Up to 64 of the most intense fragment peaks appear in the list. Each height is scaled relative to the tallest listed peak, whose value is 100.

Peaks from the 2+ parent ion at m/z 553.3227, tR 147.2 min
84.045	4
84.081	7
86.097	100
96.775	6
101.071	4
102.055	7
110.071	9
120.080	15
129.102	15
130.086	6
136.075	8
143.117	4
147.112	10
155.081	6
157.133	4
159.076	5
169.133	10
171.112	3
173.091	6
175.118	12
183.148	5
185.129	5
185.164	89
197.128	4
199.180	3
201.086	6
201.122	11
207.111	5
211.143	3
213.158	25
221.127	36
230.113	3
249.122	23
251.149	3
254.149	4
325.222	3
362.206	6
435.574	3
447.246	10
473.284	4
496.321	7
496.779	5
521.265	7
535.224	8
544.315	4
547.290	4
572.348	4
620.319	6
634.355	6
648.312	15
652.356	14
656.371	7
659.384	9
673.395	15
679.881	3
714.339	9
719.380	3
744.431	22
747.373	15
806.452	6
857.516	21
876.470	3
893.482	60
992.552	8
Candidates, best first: {"LVSFYHLVK": "firm"}
Calculated mass: 1104.6332 Da
Error: -2.1 ppm
Explained intensity: 56%
Precursor neutral mass: 1104.631 Da
Stretches of unproven order: L7-V8
Assignments: 147.112 (y1) | 496.321 (y4) | 659.384 (y5) | 806.452 (y6) | 893.482 (y7) | 447.246 (y7^2+) | 992.552 (y8) | 496.779 (y8^2+) | 213.158 (b2) | 747.373 (b6) | 129.102 (y1-H2O) | 130.086 (y1-NH3) | 185.164 (a2) | 719.380 (a6) | 544.315 (precursor-H2O^2+) | 251.149 (internal HL) | 535.224 (internal SFYH) | 84.081 (imm K-NH3) | 86.097 (imm L/I) | 110.071 (imm H) | 120.080 (imm F) | 136.075 (imm Y)

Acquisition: Cleavage enzyme: trypsin. Instrument = Q Exactive; fragmentation = HCD.